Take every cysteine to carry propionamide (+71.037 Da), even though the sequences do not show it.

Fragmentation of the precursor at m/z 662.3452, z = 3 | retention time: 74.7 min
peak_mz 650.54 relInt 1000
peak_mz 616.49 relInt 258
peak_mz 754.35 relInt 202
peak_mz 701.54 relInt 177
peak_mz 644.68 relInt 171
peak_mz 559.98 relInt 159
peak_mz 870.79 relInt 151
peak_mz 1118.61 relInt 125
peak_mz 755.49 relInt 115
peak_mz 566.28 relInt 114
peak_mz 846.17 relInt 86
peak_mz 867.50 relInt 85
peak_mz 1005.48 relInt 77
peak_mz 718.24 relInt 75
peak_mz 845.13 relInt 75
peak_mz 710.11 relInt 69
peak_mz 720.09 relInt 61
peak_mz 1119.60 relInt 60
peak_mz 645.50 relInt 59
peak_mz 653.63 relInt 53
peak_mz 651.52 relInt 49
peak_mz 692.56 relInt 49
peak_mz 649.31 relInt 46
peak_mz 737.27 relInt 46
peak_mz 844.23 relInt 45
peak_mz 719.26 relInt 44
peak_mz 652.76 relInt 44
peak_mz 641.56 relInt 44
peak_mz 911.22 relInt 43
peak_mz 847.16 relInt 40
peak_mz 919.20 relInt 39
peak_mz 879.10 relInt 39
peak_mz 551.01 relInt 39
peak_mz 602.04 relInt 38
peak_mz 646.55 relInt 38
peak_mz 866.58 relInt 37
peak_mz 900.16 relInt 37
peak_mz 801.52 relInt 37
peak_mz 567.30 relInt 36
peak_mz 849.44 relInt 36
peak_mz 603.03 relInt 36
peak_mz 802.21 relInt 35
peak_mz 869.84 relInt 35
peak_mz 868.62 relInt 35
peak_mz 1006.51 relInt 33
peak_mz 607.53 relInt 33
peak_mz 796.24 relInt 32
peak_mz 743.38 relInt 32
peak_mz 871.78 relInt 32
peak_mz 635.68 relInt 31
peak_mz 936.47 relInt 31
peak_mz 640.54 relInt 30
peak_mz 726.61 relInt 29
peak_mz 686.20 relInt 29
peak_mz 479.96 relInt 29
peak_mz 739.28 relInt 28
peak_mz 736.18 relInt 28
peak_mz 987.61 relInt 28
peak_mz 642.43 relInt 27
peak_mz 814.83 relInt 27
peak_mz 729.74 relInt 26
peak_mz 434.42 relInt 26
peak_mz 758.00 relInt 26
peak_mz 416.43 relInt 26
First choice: ELNKLDYEIISTGNTFK
ID confidence: firm
Modifications: none | Elemental formula: C89H141N21O30 | Calculated mass: 1984.0153 Da | Share of listed intensity explained: 32% | Bond coverage: 4 of 16 | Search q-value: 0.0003 | From protein: Bifunctional purine biosynthesis protein PurH (purH, Q18CW0) | Residues the ladder does not order: E1-E8, S11-T12, G13-K17
Peak labels: 566.28 -> y5 | 754.35 -> y7 +ST | 867.50 -> y8 +I | 1005.48 -> b8 | 1118.61 -> b9 +I | 559.98 -> b9^2 | 616.49 -> b10^2 +I | 649.31 -> y6-H2O | 701.54 -> b12-H2O^2 | 567.30 -> y5 isotope | 755.49 -> y7 isotope | 868.62 -> y8 isotope | 1006.51 -> b8 isotope | 1119.60 -> b9 isotope

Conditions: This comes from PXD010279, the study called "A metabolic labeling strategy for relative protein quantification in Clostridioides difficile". The sample was obtained from Clostridioides difficile 630. Cytosolic protein from sonicated cells, 14N sample mixed 1:1 with 15N heavy standard, SDS-PAGE with 10 gel slices, in-gel trypsin digestion, iRT peptides; nanoLC C18 80 min gradient, LTQ Orbitrap Velos Pro, top-20 DDA. Sample details: strain: 630Δerm; material: cells; extract: cytosolic protein fraction; medium: brain heart infusion (BHI) complex medium; time: late exponential phase; internal standard: 15N-labelled cells grown on 15N-CDCM. The protein sample was treated with trypsin for digestion. Instrument: LTQ Orbitrap Velos, CID. Expect fragment mass errors of up to 0.5 m/z.